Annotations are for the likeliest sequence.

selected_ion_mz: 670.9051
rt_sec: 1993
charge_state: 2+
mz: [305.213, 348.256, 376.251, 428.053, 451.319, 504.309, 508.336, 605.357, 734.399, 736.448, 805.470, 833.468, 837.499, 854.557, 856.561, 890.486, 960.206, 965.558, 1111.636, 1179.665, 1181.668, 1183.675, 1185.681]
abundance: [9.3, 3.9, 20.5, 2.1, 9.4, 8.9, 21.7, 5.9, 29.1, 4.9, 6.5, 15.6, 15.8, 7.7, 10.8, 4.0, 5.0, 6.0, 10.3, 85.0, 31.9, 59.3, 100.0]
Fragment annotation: {"y1 +K(tmtpro)": 451.319, "y2 +G": 508.336, "y4 +EV": 736.448, "y5 +T": 837.499, "y6 +Q": 965.558, "b1 +(tmtpro)-A": 376.251, "b2 +Q": 504.309, "b3 +T": 605.357, "b4 +E": 734.399, "b5 +V": 833.468, "b6 +G": 890.486, "a1": 348.256, "a5": 805.470, "intact tag": 305.213}
Candidate peptides:
1. (tmtpro)-AQTEVGK(tmtpro), almost certain
Formula: C46[13C]14H103N11[15N]4O18; Error: -0.0 ppm; Bond coverage: 6 of 6; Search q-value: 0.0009; Species: Homo sapiens; Observed mass: 1339.796 Da; Order taken from the database: none

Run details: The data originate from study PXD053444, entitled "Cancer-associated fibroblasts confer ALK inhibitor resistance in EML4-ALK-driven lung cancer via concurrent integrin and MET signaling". Taxonomy: Homo sapiens. Urea lysis, reduction/alkylation, Lys-C digestion, TMTpro 16-plex labelling, pooling, high-pH reversed-phase fractionation into 24 concatenated fractions; nanoLC C18 120-min gradient, Q Exactive HF-X, top-20 DDA. The sample: run type: fraction series; extract: whole proteome (no phospho-enrichment); tmt channels: vehicle (DMSO) or ALK inhibitor (AL1), monoculture or coculture with fibroblasts, 4 replicates each; fraction: 12.